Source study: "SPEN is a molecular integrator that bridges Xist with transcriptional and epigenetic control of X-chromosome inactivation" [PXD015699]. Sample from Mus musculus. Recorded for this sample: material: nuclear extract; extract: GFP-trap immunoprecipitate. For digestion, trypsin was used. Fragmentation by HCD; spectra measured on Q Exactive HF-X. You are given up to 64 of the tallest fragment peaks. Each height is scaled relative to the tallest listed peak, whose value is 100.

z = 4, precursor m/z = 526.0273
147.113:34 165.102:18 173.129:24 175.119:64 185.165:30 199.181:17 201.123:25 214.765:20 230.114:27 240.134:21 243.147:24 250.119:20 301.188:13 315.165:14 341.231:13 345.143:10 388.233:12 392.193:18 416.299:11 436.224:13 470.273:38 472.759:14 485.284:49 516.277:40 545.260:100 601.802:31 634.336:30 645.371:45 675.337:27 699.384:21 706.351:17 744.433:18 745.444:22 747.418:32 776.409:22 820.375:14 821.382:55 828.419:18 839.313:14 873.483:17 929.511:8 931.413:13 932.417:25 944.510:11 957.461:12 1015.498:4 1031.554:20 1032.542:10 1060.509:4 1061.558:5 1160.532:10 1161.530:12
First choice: RLAETQEEISAEVAAKAER
P(correct): 0.99
Chemical formula: C87H149N27O33 | Mass error: -0.5 ppm | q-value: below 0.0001 | Protein: Putative RNA-binding protein Luc7-like 2 (Luc7l2, Q7TNC4) | Organism: Mus musculus | Residues the ladder does not order: R1-A3, T5-Q6, A14-E18
Fragment matches:
175.119  y1
645.371  y6
744.433  y7
873.483  y8
944.510  y9
472.759  y9^2
1031.554  y10
516.277  y10^2
341.231  b3
470.273  b4
699.384  b6
828.419  b7
957.461  b8
485.284  y4-18
243.147  y4-18^2